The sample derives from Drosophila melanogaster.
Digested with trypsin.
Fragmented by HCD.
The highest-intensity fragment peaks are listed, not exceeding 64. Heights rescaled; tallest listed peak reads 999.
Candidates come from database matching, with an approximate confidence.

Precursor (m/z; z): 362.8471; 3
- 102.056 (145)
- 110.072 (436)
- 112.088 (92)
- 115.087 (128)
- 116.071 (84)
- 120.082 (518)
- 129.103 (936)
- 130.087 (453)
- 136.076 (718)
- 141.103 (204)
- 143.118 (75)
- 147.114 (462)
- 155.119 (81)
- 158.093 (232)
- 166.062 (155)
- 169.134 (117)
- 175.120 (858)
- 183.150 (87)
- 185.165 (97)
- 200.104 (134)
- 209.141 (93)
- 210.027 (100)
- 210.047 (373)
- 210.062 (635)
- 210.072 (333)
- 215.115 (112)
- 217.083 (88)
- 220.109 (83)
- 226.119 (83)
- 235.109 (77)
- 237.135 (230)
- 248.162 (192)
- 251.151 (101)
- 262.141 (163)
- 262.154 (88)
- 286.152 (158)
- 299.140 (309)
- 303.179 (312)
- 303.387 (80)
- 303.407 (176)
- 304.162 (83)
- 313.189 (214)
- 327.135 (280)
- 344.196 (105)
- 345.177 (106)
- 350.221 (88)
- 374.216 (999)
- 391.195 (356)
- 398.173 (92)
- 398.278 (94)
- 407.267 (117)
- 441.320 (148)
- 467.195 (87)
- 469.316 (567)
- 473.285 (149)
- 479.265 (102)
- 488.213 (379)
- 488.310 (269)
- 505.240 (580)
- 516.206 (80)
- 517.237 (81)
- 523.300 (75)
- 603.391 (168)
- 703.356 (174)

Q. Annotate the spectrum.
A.
y3+ 374.22
y1+ 175.12
Imm-Y 136.08
y2+ 303.18
a2+ 299.14
b2+ 327.14
y1-NH3+ 158.09
y2-NH3+ 286.15
y4+ 473.29
Imm-E 102.06
b3+ 398.17
Imm-R-NH3 112.09
b4-H2O+ 467.20

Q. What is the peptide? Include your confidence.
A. {"YYASEVAQR": "99%"}

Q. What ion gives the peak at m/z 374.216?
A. m/z 374.216, ion y3+, the last 3 residues (AQR), charge 1+.

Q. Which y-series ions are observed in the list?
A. y1, y2, y3 and y4.